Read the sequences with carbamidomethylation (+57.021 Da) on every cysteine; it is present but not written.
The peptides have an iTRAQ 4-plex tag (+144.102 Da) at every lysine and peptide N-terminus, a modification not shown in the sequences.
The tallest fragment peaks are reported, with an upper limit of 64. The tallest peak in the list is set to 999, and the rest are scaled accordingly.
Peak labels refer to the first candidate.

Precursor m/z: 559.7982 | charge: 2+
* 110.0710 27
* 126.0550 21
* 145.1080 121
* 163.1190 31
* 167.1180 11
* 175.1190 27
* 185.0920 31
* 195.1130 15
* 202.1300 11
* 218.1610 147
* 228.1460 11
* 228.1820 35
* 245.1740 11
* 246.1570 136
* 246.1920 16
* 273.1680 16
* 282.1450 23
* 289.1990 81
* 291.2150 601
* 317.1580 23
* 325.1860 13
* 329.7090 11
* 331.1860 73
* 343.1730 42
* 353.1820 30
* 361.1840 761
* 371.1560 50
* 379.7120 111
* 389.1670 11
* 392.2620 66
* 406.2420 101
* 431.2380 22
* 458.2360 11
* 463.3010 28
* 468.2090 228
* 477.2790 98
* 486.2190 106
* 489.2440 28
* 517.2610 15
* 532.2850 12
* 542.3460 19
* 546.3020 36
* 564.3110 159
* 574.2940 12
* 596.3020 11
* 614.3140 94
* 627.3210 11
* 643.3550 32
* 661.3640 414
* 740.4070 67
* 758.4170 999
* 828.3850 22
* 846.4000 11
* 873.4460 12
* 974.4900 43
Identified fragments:
intact tag: 145.1080
internal PP-CO: 167.1180
internal PS: 185.0920
internal PP: 195.1130
a(1): 218.1610
b(1): 246.1570
internal PPS: 282.1450
y(1): 291.2150
y(5)++: 331.1860
b(2)-H2O: 343.1730
internal PPSA: 353.1820
b(2): 361.1840
internal PSAD: 371.1560
y(6)++: 379.7120
y(2): 406.2420
b(3): 458.2360
internal PPSAD: 468.2090
y(3): 477.2790
y(4)-H2O: 546.3020
y(4): 564.3110
y(5)-H2O: 643.3550
y(5): 661.3640
y(6)-H2O: 740.4070
y(6): 758.4170
b(7): 828.3850
y(7): 873.4460
Suggested sequence: TDPPSADK
Conf.: 99%
Theoretical neutral mass: 1117.5859 Da
Mass error: -3.6 ppm
Bonds covered: 7 of 7
From protein: GrpE protein homolog 1, mitochondrial (Grpel1, Q99LP6)
Location: 51-58
Taxon: Mus musculus
Neutral mass: 1117.582 Da

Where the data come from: Sample: Mus musculus. Sample details: material: sperm; itraq mix: Cmtm4 knockout and wild type. Protease: trypsin. MS/MS acquired on Q Exactive.